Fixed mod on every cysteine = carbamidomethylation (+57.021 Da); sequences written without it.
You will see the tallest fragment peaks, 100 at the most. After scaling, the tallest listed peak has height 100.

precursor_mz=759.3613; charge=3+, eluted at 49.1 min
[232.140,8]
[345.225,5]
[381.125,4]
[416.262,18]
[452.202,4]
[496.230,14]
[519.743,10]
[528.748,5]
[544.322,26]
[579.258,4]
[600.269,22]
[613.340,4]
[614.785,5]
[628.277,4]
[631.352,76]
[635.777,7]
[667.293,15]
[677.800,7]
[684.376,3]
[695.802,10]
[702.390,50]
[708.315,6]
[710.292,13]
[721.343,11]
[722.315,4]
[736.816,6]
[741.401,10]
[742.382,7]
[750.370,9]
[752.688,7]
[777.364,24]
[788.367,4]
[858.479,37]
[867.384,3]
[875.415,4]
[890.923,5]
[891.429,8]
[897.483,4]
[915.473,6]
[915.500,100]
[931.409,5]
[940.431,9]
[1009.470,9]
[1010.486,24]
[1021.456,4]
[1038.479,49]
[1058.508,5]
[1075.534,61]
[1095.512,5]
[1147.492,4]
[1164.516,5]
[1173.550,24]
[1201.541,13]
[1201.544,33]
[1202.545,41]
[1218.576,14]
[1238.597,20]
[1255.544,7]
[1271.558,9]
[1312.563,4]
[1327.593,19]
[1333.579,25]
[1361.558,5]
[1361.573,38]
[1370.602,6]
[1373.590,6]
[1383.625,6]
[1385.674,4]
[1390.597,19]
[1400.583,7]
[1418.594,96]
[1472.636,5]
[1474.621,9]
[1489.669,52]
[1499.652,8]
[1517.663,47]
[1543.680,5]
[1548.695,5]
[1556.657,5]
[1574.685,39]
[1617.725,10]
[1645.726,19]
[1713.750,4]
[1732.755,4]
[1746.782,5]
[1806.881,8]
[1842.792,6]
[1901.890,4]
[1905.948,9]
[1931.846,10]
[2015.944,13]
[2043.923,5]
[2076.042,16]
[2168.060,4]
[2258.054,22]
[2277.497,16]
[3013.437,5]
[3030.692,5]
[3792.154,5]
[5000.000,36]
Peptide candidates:
1) GGFPHPQGPYYCGVGASQALGR (confidence 99%)
Modifications: only the fixed ones
Molecular formula: C101H146N30O29S
Explained intensity: 68%
Bond coverage: 14 of 21
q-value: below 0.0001
Stretches of unproven order: G1-H5, P6-Q7, G8-P9, G21-R22
Peak labels: 232.140 = y2; 345.225 = y3; 381.125 = YCG internal; 416.262 = y4; 496.230 = b5; 519.743 = b10++; 544.322 = y5; 613.340 = y6-H2O; 631.352 = y6; 684.376 = y7-H2O; 702.390 = y7; 721.343 = b7; 741.401 = y8-H2O; 742.382 = y8-NH3; 858.479 = y9; 875.415 = b9; 890.923 = y17++; 891.429 = y17++ isotope; 897.483 = y10-H2O; 915.500 = y10; 1010.486 = a10; 1021.456 = b10-NH3; 1038.479 = b10; 1058.508 = y11-NH3; 1075.534 = y11; 1173.550 = a11; 1201.544 = b11; 1202.545 = b11 isotope; 1238.597 = y12; 1333.579 = a12; 1361.573 = b12; 1390.597 = a13; 1400.583 = b13-H2O; 1418.594 = b13; 1489.669 = a14; 1499.652 = b14-H2O; 1517.663 = b14; 1574.685 = b15; 1617.725 = a16; 1645.726 = b16; 1732.755 = b17; 1842.792 = b18-H2O; 1931.846 = b19

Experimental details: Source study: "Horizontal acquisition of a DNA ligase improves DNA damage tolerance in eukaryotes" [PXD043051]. The sample originates from Adineta vaga. Sample details: material: whole animal soluble protein extract. Proteins were subjected to digestion with trypsin. Acquired on timsTOF Pro.